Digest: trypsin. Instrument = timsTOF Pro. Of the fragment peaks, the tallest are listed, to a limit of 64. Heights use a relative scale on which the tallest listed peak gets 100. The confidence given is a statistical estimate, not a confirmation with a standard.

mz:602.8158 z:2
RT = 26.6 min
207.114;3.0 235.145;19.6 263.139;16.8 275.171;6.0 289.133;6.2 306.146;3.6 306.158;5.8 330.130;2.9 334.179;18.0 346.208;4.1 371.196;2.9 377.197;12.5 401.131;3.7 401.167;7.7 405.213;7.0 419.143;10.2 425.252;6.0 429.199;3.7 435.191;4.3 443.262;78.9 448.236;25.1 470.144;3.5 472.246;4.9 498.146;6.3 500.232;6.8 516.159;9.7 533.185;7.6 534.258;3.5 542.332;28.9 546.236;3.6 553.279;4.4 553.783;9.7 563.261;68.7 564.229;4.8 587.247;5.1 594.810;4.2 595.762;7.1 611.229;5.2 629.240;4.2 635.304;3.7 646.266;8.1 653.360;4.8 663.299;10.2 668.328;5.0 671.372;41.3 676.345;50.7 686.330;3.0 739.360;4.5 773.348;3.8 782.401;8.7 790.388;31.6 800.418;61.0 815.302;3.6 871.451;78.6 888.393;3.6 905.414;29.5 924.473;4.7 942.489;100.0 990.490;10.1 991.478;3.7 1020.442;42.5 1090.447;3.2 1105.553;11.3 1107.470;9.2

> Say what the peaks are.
[(275.171, "y3 +AGK"), (346.208, "y4 +A"), (443.262, "y5 +P"), (542.332, "y6 +V"), (671.372, "y7 +E"), (800.418, "y8 +E"), (871.451, "y9 +A"), (942.489, "y10 +A"), (1105.553, "y11 +Y"), (553.279, "y11++"), (263.139, "b2 +VY"), (334.179, "b3 +A"), (405.213, "b4 +A"), (534.258, "b5 +E"), (663.299, "b6 +E"), (653.360, "y7-H2O"), (782.401, "y8-H2O"), (924.473, "y10-H2O"), (235.145, "a2"), (635.304, "a6"), (306.146, "internal YAA"), (330.130, "internal AEE"), (401.167, "internal AAEE"), (429.199, "internal AEEV"), (435.191, "internal YAAE")]

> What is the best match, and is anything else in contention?
VYAAEEVPAAGK (prob. 0.99)

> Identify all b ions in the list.
b2, b3, b4, b5 and b6.

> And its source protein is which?
LIM zinc-binding domain-containing protein (EDS130_LOCUS35650, A0A815LJ79, Adineta ricciae), residues 18 to 29 (other genes whose proteins hold it: 4).